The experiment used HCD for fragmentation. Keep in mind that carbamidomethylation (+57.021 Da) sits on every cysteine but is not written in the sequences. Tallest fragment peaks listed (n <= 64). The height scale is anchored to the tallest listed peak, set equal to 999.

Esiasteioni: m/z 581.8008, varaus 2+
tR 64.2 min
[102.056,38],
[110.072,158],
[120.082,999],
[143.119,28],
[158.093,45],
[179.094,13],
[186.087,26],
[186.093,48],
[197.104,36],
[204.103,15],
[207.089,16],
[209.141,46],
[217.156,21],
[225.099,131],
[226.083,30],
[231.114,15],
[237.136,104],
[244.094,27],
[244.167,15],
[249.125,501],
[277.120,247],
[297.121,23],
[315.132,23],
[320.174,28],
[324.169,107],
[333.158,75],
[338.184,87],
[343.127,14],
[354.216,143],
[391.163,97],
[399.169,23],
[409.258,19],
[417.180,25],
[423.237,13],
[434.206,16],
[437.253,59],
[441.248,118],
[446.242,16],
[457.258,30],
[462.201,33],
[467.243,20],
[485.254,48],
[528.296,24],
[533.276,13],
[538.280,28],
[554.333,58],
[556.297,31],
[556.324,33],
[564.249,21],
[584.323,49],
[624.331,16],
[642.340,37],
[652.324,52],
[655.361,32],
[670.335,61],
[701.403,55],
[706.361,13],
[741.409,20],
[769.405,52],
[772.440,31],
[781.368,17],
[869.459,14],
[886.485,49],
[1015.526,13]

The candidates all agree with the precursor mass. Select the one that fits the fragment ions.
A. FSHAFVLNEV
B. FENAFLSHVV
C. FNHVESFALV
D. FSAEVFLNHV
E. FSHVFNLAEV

Option B. In terms of matched b and y ions, the counts are 1 for A, 11 for B, 1 for C, 1 for D and 1 for E.

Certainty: almost certain
Annotation: y2 = 217.16 | y3 = 354.22 | y4 = 441.25 | y5 = 554.33 | y6 = 701.40 | y7 = 772.44 | y8 = 886.49 | y9 = 1015.53 | b2 = 277.12 | b3 = 391.16 | b4 = 462.20 | y4-H2O = 423.24 | y8-NH3 = 869.46 | a2 = 249.13 | a4 = 434.21 | internal NA-CO = 158.09 | internal NA = 186.09 | internal SH-CO = 197.10 | internal SH-H2O = 207.09 | internal HV-CO = 209.14 | internal SH = 225.10 | internal EN-H2O = 226.08 | internal HV = 237.14 | internal EN = 244.09 | internal ENA-H2O = 297.12 | internal ENA = 315.13 | internal LSH-H2O = 320.17 | internal SHV = 324.17 | internal NAF = 333.16 | internal LSH = 338.18 | internal LSHV = 437.25 | internal NAFL = 446.24 | internal FLSH = 485.25 | immonium E = 102.06 | immonium H = 110.07 | immonium F = 120.08